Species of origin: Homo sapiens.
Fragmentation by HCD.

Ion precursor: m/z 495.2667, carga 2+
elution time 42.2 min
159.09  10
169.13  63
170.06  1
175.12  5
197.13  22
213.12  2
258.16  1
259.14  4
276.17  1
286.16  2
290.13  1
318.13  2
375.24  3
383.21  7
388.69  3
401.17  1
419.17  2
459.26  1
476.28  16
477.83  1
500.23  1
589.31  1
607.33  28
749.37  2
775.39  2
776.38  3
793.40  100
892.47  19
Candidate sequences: {"PVWMTVTR": "99%"}
Modifications: none
Theoretical neutral mass: 988.5164 Da
Precursor error: +2.4 ppm
Explained intensity: 98%
Bond coverage: 7 of 7
From protein: DNA repair protein complementing XP-C cells (XPC, Q01831)
Protein positions: 587-594
Protein's organism: Homo sapiens
Observed mass: 988.519 Da
Fragment ions: [(159.09, "Imm-W"), (169.13, "a(2)"), (175.12, "y(1)"), (197.13, "b(2)"), (258.16, "internal VW-CO"), (259.14, "y(2)-NH3"), (276.17, "y(2)"), (286.16, "internal VW"), (290.13, "internal WM-CO"), (318.13, "internal WM"), (375.24, "y(3)"), (383.21, "b(3)"), (388.69, "y(6)-NH3²⁺"), (401.17, "internal WMT-H2O"), (419.17, "internal WMT"), (459.26, "y(4)-NH3"), (476.28, "y(4)"), (589.31, "y(5)-H2O"), (607.33, "y(5)"), (775.39, "y(6)-H2O"), (776.38, "y(6)-NH3"), (793.40, "y(6)"), (892.47, "y(7)")]